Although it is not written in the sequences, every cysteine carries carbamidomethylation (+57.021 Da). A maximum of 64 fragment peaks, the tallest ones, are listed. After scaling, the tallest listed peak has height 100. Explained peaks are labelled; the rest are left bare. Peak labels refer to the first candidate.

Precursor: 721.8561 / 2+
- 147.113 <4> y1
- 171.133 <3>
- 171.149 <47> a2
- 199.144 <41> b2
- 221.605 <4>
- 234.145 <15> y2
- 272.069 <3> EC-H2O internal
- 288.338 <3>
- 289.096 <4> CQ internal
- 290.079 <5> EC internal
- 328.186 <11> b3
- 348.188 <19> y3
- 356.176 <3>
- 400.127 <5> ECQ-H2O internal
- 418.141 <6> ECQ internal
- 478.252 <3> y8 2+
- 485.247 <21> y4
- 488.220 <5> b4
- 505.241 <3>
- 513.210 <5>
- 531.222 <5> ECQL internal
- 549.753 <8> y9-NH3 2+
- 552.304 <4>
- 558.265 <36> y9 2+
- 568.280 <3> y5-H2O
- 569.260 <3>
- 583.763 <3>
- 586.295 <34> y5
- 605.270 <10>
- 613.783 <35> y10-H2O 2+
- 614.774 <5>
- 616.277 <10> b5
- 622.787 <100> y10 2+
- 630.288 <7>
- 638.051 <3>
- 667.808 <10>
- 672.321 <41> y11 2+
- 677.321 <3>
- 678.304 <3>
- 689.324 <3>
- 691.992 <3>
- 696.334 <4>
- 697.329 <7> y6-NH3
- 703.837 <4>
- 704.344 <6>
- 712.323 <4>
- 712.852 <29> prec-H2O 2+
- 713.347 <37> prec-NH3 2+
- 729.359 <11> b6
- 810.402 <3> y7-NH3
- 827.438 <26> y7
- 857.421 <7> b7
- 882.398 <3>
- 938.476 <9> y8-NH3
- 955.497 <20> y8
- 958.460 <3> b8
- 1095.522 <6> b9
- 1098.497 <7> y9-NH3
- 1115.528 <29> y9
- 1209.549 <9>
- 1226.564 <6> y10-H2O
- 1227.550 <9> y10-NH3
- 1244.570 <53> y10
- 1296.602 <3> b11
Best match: VVECQLQTHNSK 99%
Formula: C59H99N19O21S; Monoisotopic mass: 1441.6984 Da

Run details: Conditions of this sample: run type: standard. Spectra were acquired by HCD fragmentation. No biological sample was used; the peptides were synthesised.